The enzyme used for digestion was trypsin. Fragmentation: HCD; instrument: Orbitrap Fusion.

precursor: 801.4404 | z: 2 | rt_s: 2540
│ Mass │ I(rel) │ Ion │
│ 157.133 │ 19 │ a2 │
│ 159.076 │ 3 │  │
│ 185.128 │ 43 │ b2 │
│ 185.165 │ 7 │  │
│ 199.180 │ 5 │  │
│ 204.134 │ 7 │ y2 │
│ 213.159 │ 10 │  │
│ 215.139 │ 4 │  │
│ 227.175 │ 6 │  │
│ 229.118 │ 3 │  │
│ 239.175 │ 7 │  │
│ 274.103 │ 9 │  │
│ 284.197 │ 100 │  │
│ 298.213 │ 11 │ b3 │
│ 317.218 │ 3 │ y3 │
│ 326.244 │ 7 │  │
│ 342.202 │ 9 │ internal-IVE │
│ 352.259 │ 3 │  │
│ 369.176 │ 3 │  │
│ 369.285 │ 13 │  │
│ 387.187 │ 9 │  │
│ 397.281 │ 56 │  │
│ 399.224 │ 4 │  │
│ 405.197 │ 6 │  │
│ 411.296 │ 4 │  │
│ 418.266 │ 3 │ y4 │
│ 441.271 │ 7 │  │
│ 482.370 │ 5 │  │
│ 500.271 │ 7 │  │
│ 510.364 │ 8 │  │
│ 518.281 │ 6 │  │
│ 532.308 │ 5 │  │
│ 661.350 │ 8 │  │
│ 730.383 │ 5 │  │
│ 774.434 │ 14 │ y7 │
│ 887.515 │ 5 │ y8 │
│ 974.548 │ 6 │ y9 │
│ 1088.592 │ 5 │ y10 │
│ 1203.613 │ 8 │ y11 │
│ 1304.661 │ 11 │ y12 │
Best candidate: IALTDNSIVEQTLGK [99%]
PTMs: none | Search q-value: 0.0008 | Neutral mass: 1600.866 Da | Stretches of unproven order: I1-A2, V9-Q11, G14-K15